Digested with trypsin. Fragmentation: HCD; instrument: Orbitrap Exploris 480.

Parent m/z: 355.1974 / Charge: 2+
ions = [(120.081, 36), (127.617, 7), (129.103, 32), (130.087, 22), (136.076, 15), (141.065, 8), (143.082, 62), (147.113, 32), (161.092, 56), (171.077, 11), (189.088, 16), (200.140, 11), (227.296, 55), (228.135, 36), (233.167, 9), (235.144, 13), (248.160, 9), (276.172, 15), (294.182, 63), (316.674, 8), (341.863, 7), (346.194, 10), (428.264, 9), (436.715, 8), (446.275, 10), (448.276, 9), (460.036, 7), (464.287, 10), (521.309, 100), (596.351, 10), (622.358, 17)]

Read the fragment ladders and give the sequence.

Since the precursor at m/z 355.1974 has charge 2+, its neutral mass is 708.380 Da.

y ladder, read from the C-terminal end, beginning with water plus a proton (19.018):
y1 147.113: +128.095 = K
y2 294.182: +147.069 = F
y4 464.287: +170.105 = a gap that may be A + V, or G + L/I (this step gives no order)
y5 521.309: +57.022 = G
y6 622.358: +101.049 = T
Whole peptide (MH+) minus the last y ion: 87.03 = S

So far the sequence reads STG[170.105]FK, with masses in place of the unread parts.

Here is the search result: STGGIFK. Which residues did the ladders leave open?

170.105 Da is GI, whose residues add up to 170.106.
Total: 708.381 Da calculated, 708.380 Da from the precursor.

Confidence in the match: 98%
Fragment annotation:
| m/z | ion |
|---|---|
| 120.081 | Imm-F |
| 129.103 | y1-H2O |
| 130.087 | y1-NH3 |
| 147.113 | y1 |
| 161.092 | a2 |
| 171.077 | b2-H2O |
| 189.088 | b2 |
| 228.135 | internal GGI |
| 276.172 | y2-H2O |
| 294.182 | y2 |
| 346.194 | precursor-H2O²⁺ |
| 446.275 | y4-H2O |
| 464.287 | y4 |
| 521.309 | y5 |
| 622.358 | y6 |